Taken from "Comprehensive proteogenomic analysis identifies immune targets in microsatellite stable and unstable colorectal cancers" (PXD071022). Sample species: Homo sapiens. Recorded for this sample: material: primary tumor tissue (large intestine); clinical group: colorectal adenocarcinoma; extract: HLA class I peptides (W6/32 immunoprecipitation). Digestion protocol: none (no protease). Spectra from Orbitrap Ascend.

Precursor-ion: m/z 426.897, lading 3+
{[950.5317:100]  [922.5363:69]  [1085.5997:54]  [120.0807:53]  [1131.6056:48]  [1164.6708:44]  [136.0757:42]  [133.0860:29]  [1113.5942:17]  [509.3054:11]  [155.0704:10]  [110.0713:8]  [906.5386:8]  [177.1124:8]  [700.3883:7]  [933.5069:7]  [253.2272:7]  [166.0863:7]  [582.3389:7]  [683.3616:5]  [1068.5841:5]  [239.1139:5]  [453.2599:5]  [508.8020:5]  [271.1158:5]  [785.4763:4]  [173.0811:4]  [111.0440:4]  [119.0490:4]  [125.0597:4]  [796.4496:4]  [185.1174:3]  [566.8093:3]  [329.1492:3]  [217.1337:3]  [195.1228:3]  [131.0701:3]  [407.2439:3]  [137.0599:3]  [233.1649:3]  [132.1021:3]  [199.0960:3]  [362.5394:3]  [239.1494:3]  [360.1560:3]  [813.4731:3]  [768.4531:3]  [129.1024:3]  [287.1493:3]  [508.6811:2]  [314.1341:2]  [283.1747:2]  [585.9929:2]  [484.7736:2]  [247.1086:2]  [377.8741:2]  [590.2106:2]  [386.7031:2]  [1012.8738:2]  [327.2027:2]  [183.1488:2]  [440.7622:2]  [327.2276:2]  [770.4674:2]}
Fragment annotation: y1 +F 166.09; y2 +Y 329.15; b5 700.39; b6 +L 813.47; b6^2 407.24; b7 +H 950.53; b8 +Y 1113.59; b5-NH3 683.36; b6-NH3 796.45; b7-NH3 933.51; a2 247.11; a6 785.48; a7 922.54; a8 1085.60; imm H 110.07; imm F 120.08; imm Y 136.08
Sequence: [Gln->pyro-Glu]-QYLRRLHYF
Posterior probability: 95%
Alternatives: none
Species: Homo sapiens
Measured neutral mass: 1277.669 Da
Stretches of unproven order: Q1-R5